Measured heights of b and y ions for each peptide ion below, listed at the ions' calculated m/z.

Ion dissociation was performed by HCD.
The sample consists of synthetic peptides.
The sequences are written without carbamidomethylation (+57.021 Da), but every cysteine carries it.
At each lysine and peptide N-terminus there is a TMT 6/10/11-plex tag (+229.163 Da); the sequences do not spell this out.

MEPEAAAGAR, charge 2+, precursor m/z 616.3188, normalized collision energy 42
175.119 88 y1
246.156 3 y2
303.178 12 y3
361.211 50 b1
371.696 3 y8(2+)
374.215 8 y4
445.252 9 y5
490.253 73 b2
516.289 44 y6
587.306 5 b3
645.331 5 y7
716.349 50 b4
742.384 100 y8
787.386 40 b5
858.423 28 b6
871.427 19 y9
929.460 7 b7
986.481 14 b8

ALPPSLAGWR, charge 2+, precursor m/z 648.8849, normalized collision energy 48
175.119 29 y1
301.207 100 b1
361.198 3 y2
414.291 50 b2
418.220 5 y3
489.257 5 y4
511.344 3 b3
602.341 3 y5
689.373 3 y6
695.429 6 b5
786.426 7 y7
883.478 10 y8
996.562 2 y9

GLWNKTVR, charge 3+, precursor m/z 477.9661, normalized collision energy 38
175.119 100 y1
274.187 8 y2
287.192 17 b1
375.235 4 y3
400.276 50 b2
423.772 4 y5(2+)
516.811 17 y6(2+)
529.332 62 b5(2+)
573.353 12 y7(2+)
579.855 67 b6(2+)
586.355 21 b3
629.390 38 b7(2+)
700.398 8 b4

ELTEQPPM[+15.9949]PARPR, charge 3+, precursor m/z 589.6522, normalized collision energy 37
175.119 10 y1
214.640 1 y3(2+)
272.172 15 y2
298.685 18 y5(2+)
359.213 25 b1
420.729 5 y7(2+)
469.255 16 y8(2+)
472.297 26 b2
499.310 2 y4
533.285 2 y9(2+)
573.345 41 b3
596.363 33 y5
648.330 1 y11(2+)
702.387 95 b4
704.872 1 y12(2+)
743.398 3 y6
748.392 2 b11(2+)
796.919 1 b12(2+)
830.446 100 b5
840.451 8 y7
937.504 3 y8

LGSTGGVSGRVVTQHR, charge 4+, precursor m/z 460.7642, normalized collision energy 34
175.119 50 y1
214.122 2 y5(3+)
312.178 7 y2
343.254 21 b1
400.276 41 b2
440.236 7 y3
448.265 2 y7(2+)
476.775 12 y8(2+)
487.308 36 b3
520.291 100 y9(2+)
541.284 15 y4
551.314 5 b10(2+)
569.826 17 y10(2+)
588.355 10 b4
598.336 30 y11(2+)
626.847 40 y12(2+)
640.353 11 y5
645.377 11 b5
677.371 2 y13(2+)
702.398 27 b6
739.421 12 y6

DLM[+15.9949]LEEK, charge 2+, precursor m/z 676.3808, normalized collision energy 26
345.197 100 b1
376.276 55 y1
458.281 45 b2
505.318 45 y2
605.317 18 b3
634.361 27 y3
718.401 9 b4
747.445 27 y4
847.443 18 b5
894.480 9 y5
976.486 18 b6
1007.564 18 y6

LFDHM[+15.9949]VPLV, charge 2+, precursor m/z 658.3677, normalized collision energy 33
231.170 8 y2
328.223 54 y3
343.254 3 b1
371.708 39 b4(2+)
427.292 5 y4
445.226 100 b5(2+)
490.323 2 b2
494.760 46 b6(2+)
543.286 7 b7(2+)
599.828 7 b8(2+)
605.350 18 b3
742.409 13 b4
889.444 21 b5
988.512 23 b6